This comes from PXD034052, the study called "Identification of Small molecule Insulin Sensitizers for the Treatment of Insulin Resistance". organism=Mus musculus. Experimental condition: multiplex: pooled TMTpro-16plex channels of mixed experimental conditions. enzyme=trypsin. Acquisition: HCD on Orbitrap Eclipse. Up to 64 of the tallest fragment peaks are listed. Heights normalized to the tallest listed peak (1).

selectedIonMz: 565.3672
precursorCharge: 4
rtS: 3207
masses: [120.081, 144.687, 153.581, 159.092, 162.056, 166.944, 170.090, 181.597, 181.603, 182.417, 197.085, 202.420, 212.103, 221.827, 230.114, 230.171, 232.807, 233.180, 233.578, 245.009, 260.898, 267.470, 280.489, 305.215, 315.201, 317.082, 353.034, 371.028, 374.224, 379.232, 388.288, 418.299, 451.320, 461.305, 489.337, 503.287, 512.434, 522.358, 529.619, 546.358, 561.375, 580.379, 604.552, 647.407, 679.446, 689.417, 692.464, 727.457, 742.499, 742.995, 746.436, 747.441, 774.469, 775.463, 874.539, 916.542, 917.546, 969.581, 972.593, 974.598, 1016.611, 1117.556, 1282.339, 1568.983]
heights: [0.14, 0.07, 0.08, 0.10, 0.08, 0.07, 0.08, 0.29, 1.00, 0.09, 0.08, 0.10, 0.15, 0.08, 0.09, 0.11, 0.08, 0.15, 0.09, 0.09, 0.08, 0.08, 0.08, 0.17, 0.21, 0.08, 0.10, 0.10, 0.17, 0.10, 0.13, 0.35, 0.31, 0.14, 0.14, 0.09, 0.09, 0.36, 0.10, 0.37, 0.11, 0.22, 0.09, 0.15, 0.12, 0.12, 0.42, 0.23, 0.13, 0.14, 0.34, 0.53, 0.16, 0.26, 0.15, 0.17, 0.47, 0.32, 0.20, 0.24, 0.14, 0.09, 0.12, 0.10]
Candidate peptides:
  [TMTpro]-LQTQVFK[TMTpro]LGLAK[TMTpro]	99%
Modified residues: a TMTpro tag on the N-terminus, a TMTpro tag on K7 and a TMTpro tag on K12
Molecular formula: C87[13C]21H183N19[15N]6O25
Matched intensity: 29%
Bonds covered: 9 of 11
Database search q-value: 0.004
Source protein: Small ribosomal subunit protein uS4 (Rps9, Q6ZWN5)
Protein's organism: Mus musculus
Precursor neutral mass: 2257.440 Da
Peaks accounted for: y1 at 451.32, y2 at 522.36, y4 at 692.46, y8 2+ at 742.50, b1 at 418.30, b2 at 546.36, b3 at 647.41, b4 at 775.46, b5 at 874.54, b7 2+ at 727.46, int. VFK[TMTpro] at 679.45, immonium F at 120.08, whole tag at 305.22, y8 2+ M+1 at 743.00